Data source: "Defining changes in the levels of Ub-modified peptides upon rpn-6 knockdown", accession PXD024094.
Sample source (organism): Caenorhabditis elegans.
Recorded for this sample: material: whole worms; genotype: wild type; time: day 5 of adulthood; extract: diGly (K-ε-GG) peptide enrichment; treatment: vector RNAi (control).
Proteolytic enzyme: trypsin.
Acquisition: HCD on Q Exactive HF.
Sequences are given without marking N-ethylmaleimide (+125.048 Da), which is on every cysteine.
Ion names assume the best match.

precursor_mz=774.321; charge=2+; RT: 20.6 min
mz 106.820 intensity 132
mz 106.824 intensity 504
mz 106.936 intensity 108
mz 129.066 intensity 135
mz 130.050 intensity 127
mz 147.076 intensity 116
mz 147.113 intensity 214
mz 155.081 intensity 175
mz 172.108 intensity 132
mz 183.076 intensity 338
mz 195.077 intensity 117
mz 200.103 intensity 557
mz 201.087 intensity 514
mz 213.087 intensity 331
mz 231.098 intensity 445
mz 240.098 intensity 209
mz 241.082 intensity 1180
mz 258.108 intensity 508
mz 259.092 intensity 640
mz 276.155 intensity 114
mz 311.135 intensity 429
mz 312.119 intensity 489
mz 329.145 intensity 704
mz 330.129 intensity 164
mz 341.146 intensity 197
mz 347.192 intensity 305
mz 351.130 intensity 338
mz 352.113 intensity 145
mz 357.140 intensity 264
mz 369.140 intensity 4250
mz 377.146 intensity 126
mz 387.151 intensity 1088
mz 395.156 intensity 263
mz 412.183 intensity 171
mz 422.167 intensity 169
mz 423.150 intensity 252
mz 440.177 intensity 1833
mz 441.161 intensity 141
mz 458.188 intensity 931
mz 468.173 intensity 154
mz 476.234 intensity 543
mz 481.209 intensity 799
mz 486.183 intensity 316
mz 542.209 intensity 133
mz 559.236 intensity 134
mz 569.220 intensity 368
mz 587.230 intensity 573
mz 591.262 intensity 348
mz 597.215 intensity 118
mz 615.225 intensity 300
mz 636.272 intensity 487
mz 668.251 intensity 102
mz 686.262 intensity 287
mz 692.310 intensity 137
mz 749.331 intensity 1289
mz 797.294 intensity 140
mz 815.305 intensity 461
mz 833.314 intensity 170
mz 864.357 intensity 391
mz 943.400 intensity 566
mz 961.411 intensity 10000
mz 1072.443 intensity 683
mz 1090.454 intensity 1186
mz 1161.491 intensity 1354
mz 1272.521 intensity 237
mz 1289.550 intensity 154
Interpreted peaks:
147.113 y1 +K
276.155 y2 +E
347.192 y3 +A
476.234 y4 +E
591.262 y5 +D
692.310 y6 +T
749.331 y7 +G
864.357 y8 +D
961.411 y9 +P
481.209 y9^2+
1090.454 y10 +E
1161.491 y11 +A
1289.550 y12 +Q
259.092 b2 +EE
387.151 b3 +Q
458.188 b4 +A
587.230 b5 +E
943.400 y9-H2O
1072.443 y10-H2O
1272.521 y12-NH3
636.272 y12-H2O^2+
241.082 b2-H2O
369.140 b3-H2O
440.177 b4-H2O
441.161 b4-NH3
569.220 b5-H2O
231.098 a2
559.236 a5
172.108 internal-QA-CO
183.076 internal-AE-H2O
200.103 internal-QA
201.087 internal-AE
213.087 internal-PD
240.098 internal-EQ-H2O
258.108 internal-EQ
311.135 internal-EQA-H2O
312.119 internal-EAE-H2O
329.145 internal-EQA
330.129 internal-EAE
486.183 internal-PDGTD
615.225 internal-PDGTDE
What it could be:
* EEQAEPDGTDEAEK: 99%
Mods: none
Elemental formula: C61H94N16O31
Intensity explained: 88%
Bond coverage: 12 of 13
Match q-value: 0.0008
Taxon: Caenorhabditis elegans
Residues whose order the peaks leave open: none